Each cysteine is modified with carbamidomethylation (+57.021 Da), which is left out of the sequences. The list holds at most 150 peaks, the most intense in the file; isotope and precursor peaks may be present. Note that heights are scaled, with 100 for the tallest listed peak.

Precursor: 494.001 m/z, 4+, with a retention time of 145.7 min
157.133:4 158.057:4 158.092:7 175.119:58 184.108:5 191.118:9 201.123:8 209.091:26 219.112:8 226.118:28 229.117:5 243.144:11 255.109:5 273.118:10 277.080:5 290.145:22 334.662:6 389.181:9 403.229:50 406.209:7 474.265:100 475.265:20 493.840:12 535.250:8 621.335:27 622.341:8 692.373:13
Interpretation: NKYEFDKDLQAFALDR
Assignment confidence: 99%
Lower-ranked matches: none
Modifications: none | Formula: C89H133N23O28 | Theoretical neutral mass: 1971.9690 Da | Share of listed intensity explained: 86% | Bonds covered: 9 of 15 | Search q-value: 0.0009 | Precursor neutral mass: 1971.975 Da | Order not shown by the fragments: N1-K2, F5-Q10
Labelled peaks:
mz,ion
474.265,y(4)+
175.119,y(1)+
403.229,y(3)+
226.118,b(2)-NH3+
621.335,y(5)+
290.145,y(2)+
475.265,y(4)+ isotope
692.373,y(6)+
243.144,b(2)+
273.118,y(2)-NH3+
389.181,b(3)-NH3+
191.118,int(AF-CO)
622.341,y(5)+ isotope
535.250,b(4)+
219.112,int(AF)
201.123,int(DL-CO)
406.209,b(3)+
158.092,y(1)-NH3+
229.117,int(DL)

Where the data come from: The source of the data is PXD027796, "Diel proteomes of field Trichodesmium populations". Experimental condition: organism: Trichodesmium; material: colonies of mixed morphology; setting: open ocean surface, subtropical Atlantic; extract: SDS protein extract, tryptic digest. Proteins were proteolysed with trypsin. These spectra were measured on Q Exactive HF.